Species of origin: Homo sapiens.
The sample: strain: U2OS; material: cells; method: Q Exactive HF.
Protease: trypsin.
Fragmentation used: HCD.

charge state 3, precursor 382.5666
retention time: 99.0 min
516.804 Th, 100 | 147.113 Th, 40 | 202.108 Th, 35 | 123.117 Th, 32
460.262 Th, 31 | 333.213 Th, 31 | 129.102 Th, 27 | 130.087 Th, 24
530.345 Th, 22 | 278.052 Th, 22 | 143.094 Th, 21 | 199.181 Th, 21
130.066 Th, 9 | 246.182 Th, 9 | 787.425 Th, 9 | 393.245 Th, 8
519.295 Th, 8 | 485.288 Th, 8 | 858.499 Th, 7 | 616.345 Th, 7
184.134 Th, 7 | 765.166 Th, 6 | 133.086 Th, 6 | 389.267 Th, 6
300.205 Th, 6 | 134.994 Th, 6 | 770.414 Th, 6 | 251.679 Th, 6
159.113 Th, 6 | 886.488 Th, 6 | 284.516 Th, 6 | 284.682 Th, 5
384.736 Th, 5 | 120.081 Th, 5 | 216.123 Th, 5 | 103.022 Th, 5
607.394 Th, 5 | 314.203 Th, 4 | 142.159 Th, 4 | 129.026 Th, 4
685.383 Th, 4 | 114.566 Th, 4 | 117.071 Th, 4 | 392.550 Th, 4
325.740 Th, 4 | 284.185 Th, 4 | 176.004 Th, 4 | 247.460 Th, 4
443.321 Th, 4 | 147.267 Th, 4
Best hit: LLRFPWSVK (confidence 0.99)
Intensity explained: 53%
Cleavages seen: 7 of 8
Source protein: MAP/microtubule affinity-regulating kinase 4 (MARK4, Q96L34)
Protein positions: 655-663
Taxon: Homo sapiens
Observed mass: 1144.678 Da
Labelled peaks: 516.804 is y8++ | 147.113 is y1 | 460.262 is y7++ | 333.213 is y3 | 129.102 is y1-H2O | 130.087 is y1-NH3 | 530.345 is b4 | 199.181 is a2 | 246.182 is y2 | 519.295 is y4 | 616.345 is y5 | 120.081 is imm F | 314.203 is b5++